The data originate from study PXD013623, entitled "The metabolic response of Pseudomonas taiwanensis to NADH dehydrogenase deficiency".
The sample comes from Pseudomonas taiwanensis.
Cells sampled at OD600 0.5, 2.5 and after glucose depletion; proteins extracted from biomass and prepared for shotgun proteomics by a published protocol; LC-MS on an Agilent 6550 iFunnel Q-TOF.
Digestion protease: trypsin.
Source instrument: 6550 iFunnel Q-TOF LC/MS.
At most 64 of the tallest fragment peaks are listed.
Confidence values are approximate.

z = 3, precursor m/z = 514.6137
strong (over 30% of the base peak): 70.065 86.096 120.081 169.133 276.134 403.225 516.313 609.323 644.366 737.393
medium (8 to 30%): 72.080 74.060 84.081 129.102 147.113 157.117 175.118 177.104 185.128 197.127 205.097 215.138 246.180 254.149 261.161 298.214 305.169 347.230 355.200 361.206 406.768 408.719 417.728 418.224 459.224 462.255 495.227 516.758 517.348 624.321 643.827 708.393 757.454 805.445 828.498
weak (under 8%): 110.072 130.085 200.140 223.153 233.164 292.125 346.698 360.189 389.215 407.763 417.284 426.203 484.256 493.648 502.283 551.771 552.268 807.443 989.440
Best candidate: GGTTHLGLPVFN(+0.98)TVK (confidence 99%)
Modified residues: deamidation on N12; Formula: C70H112N18O21; Error: -3.7 ppm; Explained intensity: 53%; Taxon: Pseudomonas taiwanensis; Observed mass: 1540.819 Da
Peak assignments: {"immonium P": 70.07, "immonium V": 72.08, "y1++": 74.06, "immonium K-NH3": 84.08, "immonium L/I": 86.10, "immonium H": 110.07, "immonium F": 120.08, "y1-H2O+": 129.10, "y1-NH3+": 130.09, "y1+": 147.11, "int. PV-CO": 169.13, "int. PV": 197.13, "y2+": 246.18, "y5++": 305.17, "y3+": 347.23, "y7++": 403.23, "b9-H2O++": 408.72, "b9++": 417.73, "int. PVFN(+0.98)": 459.22, "y4+": 462.26, "y5+": 609.32, "y6+": 708.39, "b8+": 737.39, "y7+": 805.45}